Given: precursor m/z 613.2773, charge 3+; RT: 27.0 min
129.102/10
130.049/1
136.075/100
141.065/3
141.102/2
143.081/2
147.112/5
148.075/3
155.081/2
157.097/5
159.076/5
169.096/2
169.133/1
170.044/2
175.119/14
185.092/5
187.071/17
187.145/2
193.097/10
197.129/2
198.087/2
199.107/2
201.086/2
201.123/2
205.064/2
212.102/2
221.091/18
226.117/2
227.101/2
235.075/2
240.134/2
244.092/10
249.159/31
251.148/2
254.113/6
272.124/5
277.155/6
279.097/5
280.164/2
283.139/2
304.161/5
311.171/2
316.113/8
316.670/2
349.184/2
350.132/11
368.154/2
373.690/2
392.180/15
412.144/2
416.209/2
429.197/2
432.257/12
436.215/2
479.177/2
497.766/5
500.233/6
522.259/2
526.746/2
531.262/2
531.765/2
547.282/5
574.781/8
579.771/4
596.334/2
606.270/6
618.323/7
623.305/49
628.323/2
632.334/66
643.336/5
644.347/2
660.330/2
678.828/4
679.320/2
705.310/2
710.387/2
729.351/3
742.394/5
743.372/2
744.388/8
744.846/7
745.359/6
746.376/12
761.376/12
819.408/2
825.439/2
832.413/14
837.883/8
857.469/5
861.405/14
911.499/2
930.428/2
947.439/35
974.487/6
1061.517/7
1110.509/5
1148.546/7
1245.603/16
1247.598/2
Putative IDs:
1. YGEGGEPSSLDQADKER [very strong]
Modifications: none | Chemical formula: C75H116N22O32 | Theoretical neutral mass: 1836.8126 Da | Error: -1.4 ppm | Organism: Phaeocystis antarctica | Measured neutral mass: 1836.810 Da | Residues the ladder does not order: G4-E6
Annotation: Y immonium at 136.08, y11++ at 623.31, b2 at 221.09, internal GE at 187.07, y11 at 1245.60, y1 at 175.12, y7 at 861.41, y3 at 432.26, y6 at 746.38, b3 at 350.13, internal DQ at 244.09, a2 at 193.10, y16++ at 837.88, y10++ at 574.78, y5 at 618.32, y10 at 1148.55, y14++ at 744.85, y9 at 1061.52, y8 at 974.49, internal PSSLD at 500.23, internal PSS-H2O at 254.11, y4 at 547.28, internal PS-CO at 157.10, internal GE-CO at 159.08, y2 at 304.16, internal PS at 185.09, internal PSS at 272.12, y12-H2O++ at 678.83, y6-NH3 at 729.35, y9++ isotope at 531.77, y9-H2O++ at 522.26, y12-NH3++ at 679.32, y9++ at 531.26, internal SL at 201.12, internal EP at 227.10, y6++ at 373.69, internal EP-CO at 199.11

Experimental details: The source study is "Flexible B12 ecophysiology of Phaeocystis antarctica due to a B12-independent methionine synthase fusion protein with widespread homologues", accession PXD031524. Material from Phaeocystis antarctica was analysed. Proteolysis was carried out with trypsin. The experiment used Q Exactive as its mass spectrometer.